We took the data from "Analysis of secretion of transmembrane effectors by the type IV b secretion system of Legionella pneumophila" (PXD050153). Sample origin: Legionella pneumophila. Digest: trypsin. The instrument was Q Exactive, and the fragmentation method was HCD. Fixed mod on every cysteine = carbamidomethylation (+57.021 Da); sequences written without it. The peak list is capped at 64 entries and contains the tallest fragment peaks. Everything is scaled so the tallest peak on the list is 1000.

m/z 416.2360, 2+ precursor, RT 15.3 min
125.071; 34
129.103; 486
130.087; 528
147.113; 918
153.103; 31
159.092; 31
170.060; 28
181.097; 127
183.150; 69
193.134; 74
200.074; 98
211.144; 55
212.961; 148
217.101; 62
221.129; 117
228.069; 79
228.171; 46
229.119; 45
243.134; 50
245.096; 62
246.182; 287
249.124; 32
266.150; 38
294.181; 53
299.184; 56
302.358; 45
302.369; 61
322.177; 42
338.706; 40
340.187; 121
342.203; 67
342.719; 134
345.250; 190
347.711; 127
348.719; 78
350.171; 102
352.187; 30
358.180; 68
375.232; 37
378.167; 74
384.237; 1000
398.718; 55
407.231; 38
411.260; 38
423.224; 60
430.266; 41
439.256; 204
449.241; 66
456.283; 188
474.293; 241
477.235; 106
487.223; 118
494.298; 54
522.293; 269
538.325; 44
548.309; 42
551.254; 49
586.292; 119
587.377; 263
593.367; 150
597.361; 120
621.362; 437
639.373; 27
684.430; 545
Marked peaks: y1-H2O (129.103); y1-NH3 (130.087); y1 (147.113); b2-CH4SO (181.097); PI-CO internal (183.150); PI internal (211.144); a2 (217.101); y2-H2O (228.171); EV internal (229.119); IE internal (243.134); b2 (245.096); y2 (246.182); b3-CH4SO (294.181); PIE-H2O internal (322.177); PIE internal (340.187); IEV internal (342.203); y6++ (342.719); y3 (345.250); b3 (358.180); p-CH4SO++ (384.237); p-H2O++ (407.231); b4-CH4SO (423.224); PIEV internal (439.256); y4-H2O (456.283); y4 (474.293); b4 (487.223); b5-CH4SO (522.293); PIEVV internal (538.325); b5 (586.292); y5 (587.377); b6-CH4SO (621.362); y6 (684.430)
Candidate sequences:
1. M(+15.99)PIEVVK (confidence 0.99)
PTMs: oxidation on M1; Molecular formula: C37H66N8O11S; Mass error: +0.3 ppm; Explained intensity: 77%; Backbone bonds with an ion: 6 of 6; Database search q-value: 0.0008; Observed mass: 830.457 Da